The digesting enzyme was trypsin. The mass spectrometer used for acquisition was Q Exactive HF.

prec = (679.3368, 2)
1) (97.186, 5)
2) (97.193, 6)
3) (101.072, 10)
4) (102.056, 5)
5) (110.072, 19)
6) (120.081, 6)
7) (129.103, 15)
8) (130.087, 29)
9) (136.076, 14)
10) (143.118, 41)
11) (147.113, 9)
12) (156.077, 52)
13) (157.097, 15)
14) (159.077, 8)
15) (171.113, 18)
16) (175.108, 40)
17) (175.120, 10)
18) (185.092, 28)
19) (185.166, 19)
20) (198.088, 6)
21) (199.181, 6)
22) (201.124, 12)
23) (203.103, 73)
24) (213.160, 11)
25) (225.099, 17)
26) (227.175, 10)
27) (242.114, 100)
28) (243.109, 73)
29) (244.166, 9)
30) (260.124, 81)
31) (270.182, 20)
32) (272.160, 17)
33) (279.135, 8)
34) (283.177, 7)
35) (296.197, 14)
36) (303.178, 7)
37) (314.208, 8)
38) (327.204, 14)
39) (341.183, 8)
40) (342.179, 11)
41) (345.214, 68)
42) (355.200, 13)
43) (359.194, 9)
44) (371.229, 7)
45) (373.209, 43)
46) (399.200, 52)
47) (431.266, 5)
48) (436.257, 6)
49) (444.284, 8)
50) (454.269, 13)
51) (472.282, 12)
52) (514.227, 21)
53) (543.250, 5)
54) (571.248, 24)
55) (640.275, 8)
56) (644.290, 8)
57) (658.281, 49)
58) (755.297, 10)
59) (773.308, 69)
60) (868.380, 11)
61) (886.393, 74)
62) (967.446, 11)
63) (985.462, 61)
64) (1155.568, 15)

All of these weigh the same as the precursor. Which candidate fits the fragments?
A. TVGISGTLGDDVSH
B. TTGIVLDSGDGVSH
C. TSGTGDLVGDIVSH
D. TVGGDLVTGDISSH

Answer: B

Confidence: confident
Peak identities: 242.114 [b3-H2O], 260.124 [b3], 886.393 [y9], 203.103 [b2], 243.109 [y2], 773.308 [y8], 345.214 [a4], 985.462 [y10], 156.077 [y1], 399.200 [y4], 658.281 [y7], 373.209 [b4], 143.118 [GI-CO internal], 175.108 [a2], 185.092 [b2-H2O], 571.248 [y6], 514.227 [y5], 270.182 [GIV internal], 110.072 [immonium H], 185.166 [IV-CO internal], 171.113 [GI internal], 225.099 [y2-H2O], 272.160 [TGI internal], 129.103 [GV-CO internal], 157.097 [GV internal], 1155.568 [y12], 355.200 [b4-H2O], 454.269 [b5-H2O], 472.282 [b5], 213.160 [IV internal], 967.446 [y10-H2O], 342.179 [y3], 868.380 [y9-H2O], 755.297 [y8-H2O], 159.077 [TG internal], 444.284 [a5], 640.275 [y7-H2O], 371.229 [TGIV internal]